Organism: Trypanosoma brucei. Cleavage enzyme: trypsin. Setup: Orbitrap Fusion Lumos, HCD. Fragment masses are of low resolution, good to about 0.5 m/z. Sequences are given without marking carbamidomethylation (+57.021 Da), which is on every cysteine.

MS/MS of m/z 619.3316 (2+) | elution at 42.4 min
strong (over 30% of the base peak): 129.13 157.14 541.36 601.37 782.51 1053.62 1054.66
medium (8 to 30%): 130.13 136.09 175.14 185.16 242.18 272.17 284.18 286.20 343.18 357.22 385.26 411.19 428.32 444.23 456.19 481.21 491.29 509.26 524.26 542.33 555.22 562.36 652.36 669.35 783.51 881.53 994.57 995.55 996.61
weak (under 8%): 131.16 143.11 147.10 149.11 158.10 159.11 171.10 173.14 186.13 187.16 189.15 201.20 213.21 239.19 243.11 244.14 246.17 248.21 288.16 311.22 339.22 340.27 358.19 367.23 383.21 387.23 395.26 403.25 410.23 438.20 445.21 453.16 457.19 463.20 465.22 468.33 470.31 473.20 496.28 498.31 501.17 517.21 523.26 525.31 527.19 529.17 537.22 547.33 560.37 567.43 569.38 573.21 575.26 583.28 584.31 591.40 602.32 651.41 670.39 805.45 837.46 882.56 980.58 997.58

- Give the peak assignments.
  175.14 [y1 +R], 387.23 [y3 +PD], 444.23 [y4 +G], 541.36 [y5 +P], 669.35 [y6 +Q], 782.51 [y7 +L], 881.53 [y8 +V], 1053.62 [y10 +GD], 185.16 [b2 +AL], 242.18 [b3 +G], 357.22 [b4 +D], 456.19 [b5 +V], 569.38 [b6 +L], 272.17 [y2-H2O], 523.26 [y5-H2O], 524.26 [y5-NH3], 651.41 [y6-H2O], 652.36 [y6-NH3], 339.22 [b4-H2O], 438.20 [b5-H2O], 157.14 [a2], 428.32 [a5], 358.19 [b4 M+1], 457.19 [b5 M+1], 525.31 [y5-NH3 M+1], 542.33 [y5 M+1], 670.39 [y6 M+1], 783.51 [y7 M+1], 882.56 [y8 M+1], 1054.66 [y10 M+1]

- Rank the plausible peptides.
  ALGDVLQPGPDR
Est. probability: 0.99
Next best: none close

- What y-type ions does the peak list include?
  y1, y3, y4, y5, y6, y7, y8 and y10.

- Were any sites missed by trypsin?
  None present.

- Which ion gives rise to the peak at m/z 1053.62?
  m/z 1053.62 corresponds to y10, i.e. the last 10 residues (GDVLQPGPDR), charge 1+.

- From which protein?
  Uncharacterized protein (Tb07.5F10.840, Q57UM3), residues 813 to 824.